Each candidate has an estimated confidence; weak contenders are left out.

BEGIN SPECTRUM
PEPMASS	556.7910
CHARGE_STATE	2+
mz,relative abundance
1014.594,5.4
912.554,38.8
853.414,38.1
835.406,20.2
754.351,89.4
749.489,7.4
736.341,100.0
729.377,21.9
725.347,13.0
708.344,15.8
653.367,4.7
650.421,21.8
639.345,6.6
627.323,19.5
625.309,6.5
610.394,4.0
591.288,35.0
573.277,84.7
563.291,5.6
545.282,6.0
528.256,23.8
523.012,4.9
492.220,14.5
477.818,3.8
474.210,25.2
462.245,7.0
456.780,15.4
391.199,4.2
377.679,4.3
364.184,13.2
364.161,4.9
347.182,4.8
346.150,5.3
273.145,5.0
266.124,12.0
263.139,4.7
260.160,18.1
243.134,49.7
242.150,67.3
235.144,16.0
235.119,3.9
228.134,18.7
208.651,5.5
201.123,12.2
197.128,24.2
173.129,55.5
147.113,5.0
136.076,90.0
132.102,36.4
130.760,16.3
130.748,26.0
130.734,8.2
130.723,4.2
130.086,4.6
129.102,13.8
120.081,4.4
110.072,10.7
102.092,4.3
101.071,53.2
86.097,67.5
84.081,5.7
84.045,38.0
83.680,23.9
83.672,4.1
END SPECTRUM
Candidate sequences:
  EPHQVYVQI (99%)
Modifications: none | Error: +1.1 ppm | Intensity explained: 69% | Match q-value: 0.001 | Organism: Homo sapiens | Precursor neutral mass: 1111.567 Da | Stretches of unproven order: E1-H3
Interpreted peaks: 84.045 -> immonium E-H2O; 86.097 -> immonium L/I; 101.071 -> immonium Q; 110.072 -> immonium H; 132.102 -> y1; 136.076 -> immonium Y; 228.134 -> int(QV); 235.119 -> int(PH); 235.144 -> int(VY-CO); 242.150 -> y2-H2O; 243.134 -> y2-NH3; 260.160 -> y2; 263.139 -> int(VY); 266.124 -> int(HQ); 346.150 -> b3-H2O; 364.161 -> b3; 377.679 -> b6++; 391.199 -> int(QVY); 462.245 -> int(PHQV); 474.210 -> b4-H2O; 492.220 -> b4; 528.256 -> int(HQVY); 563.291 -> a5; 573.277 -> b5-H2O; 591.288 -> b5; 625.309 -> int(PHQVY); 736.341 -> b6-H2O; 754.351 -> b6; 835.406 -> b7-H2O; 853.414 -> b7

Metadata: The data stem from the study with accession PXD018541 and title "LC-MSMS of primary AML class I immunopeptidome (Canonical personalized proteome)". The sample was prepared from Homo sapiens. Recorded for this sample: material: leukemic blasts; clinical group: acute myeloid leukemia; extract: MHC class I peptides. The samples were not digested with a protease. Analysis was carried out on Q Exactive HF.